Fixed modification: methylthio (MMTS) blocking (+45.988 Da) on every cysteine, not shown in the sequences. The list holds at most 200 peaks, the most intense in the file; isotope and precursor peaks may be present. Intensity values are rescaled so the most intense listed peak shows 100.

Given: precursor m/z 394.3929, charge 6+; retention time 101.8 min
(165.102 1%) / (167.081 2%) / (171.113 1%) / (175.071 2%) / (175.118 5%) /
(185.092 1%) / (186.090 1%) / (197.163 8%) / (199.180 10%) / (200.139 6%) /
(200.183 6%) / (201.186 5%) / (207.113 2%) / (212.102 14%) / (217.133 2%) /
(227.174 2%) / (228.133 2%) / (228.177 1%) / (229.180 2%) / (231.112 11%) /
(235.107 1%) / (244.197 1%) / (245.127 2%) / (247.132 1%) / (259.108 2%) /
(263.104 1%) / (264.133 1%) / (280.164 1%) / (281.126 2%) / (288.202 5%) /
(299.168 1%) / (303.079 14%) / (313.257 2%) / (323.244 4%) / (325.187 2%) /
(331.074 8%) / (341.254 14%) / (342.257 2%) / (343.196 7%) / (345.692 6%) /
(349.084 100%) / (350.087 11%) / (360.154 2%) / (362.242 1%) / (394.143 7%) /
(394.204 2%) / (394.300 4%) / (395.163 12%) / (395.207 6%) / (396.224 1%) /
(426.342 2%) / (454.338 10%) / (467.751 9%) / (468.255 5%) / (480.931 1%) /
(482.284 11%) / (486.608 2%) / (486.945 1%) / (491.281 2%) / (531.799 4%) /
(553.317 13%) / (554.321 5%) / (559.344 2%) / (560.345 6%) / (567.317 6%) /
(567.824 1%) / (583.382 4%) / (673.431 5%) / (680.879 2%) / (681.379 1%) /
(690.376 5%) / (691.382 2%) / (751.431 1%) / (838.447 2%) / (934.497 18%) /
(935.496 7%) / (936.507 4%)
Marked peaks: 934.497 y_8 | 341.254 b_3 | 553.317 y_5 | 482.284 y_4 | 454.338 b_4 | 467.751 y_8 2+ | 935.496 y_8 iso1 | 567.317 y_10 2+ | 345.692 y_6 2+ | 175.118 y_1 | 288.202 y_2 | 690.376 y_6 | 468.255 y_8 2+ iso1 | 554.321 y_5 iso1 | 583.382 b_5 | 531.799 y_9 2+ | 323.244 b_3-H2O | 936.507 y_8 iso2 | 325.187 PNI internal | 313.257 a_3 | 426.342 a_4 | 680.879 y_12 2+ | 691.382 y_6 iso1 | 486.608 y_13 3+ | 342.257 b_3 iso1 | 396.224 PNIA internal | 681.379 y_12 2+ iso1 | 567.824 y_10 2+ iso1 | 486.945 y_13 3+ iso1 | 299.168 NIA internal
Ranked matches:
1) KVIIEFSSPNIAKPFHAGHLR [almost certain, 99%]
PTMs: none
Formula: C110H173N31O27
Precursor error: +0.9 ppm
Matched intensity: 35%
Backbone bonds with an ion: 13 of 20
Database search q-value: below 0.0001
From protein: Arginine--tRNA ligase, cytoplasmic (YDR341C, Q05506)
Position in protein: 144-164
Stretches of unproven order: K1-I3, F6-S8, N10-I11, P14-F15, G18-H19

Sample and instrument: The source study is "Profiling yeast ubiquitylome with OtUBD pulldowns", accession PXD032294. This sample is of Saccharomyces cerevisiae origin. Recorded for this sample: material: whole cell lysate, affinity pulldown eluate; medium: YPD; time: mid-exponential phase. Proteolysis: trypsin. Data acquired on Q Exactive.